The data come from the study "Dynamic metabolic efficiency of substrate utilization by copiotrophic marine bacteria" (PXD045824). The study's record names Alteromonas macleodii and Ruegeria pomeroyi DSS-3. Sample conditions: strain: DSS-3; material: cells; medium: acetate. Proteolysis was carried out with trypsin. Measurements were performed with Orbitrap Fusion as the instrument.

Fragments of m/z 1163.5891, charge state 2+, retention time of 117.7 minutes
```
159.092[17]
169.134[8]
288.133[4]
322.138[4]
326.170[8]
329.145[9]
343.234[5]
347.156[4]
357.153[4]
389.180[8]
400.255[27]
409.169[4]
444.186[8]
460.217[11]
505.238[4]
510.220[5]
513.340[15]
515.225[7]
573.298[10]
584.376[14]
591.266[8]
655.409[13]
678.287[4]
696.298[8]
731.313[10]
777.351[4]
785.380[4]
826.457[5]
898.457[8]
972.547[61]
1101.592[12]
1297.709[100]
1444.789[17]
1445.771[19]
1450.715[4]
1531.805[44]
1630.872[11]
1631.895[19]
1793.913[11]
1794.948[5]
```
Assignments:
mz,ion
343.23,y3
400.26,y4
513.34,y5
584.38,y6
655.41,y7
972.55,y10
1101.59,y11
1297.71,y13
1444.79,y14
1531.81,y15
1630.87,y16
288.13,b2
696.30,b6
357.15,b3-H2O
444.19,b4-H2O
515.23,b5-H2O
678.29,b6-H2O
777.35,b7-H2O
322.14,internal SAY
326.17,internal PVE
347.16,internal TSSA
389.18,internal PGYA
409.17,internal SSAY
460.22,internal PGYAA
573.30,internal PGYAAL
159.09,imm. W
Sequence: WTSSAYVSFPVEPGYAALGPVK
P(correct): 0.99
Modified residues: none
Chemical formula: C111H160N24O31
Calculated mass: 2325.1681 Da
Error: -1.9 ppm
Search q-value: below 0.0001
From protein: CENP-V/GFA domain-containing protein (SPO3769, Q5LLZ5)
Taxon: Ruegeria pomeroyi
Stretches of unproven order: W1-T2, S3-Y6, P10-V11, P13-Y15, P20-K22